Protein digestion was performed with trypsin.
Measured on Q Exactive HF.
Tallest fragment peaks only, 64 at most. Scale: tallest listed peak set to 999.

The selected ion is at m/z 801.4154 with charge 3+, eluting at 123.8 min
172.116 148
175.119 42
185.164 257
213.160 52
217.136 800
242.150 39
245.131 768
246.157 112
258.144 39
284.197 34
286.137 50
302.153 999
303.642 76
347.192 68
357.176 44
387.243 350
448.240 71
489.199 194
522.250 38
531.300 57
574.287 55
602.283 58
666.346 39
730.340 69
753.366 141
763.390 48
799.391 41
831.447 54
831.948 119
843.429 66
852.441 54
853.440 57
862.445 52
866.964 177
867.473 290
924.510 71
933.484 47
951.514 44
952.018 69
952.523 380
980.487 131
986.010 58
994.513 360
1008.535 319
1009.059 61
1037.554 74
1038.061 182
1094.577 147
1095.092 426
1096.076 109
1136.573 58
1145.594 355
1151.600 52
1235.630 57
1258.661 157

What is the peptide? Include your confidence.
MLGIPFEDLQLHGVVSAFTAEK
Conf.: 99%

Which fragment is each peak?
347.19,y3
448.24,y4
666.35,y6
852.44,y8
951.51,y9
1008.54,y10
1145.59,y11
994.51,y18^2
245.13,b2
302.15,b3
258.14,y2-18
217.14,a2
242.15,internal LQ
284.20,internal LGI
357.18,internal DLQ
489.20,internal PFED
602.28,internal PFEDL
730.34,internal PFEDLQ
853.44,y8 isotope

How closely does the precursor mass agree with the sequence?
The expected m/z is 801.4190, making the error -4.5 ppm.

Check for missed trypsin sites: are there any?
It has none.

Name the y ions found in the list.
y3, y4, y6, y8, y9, y10, y11 and y18.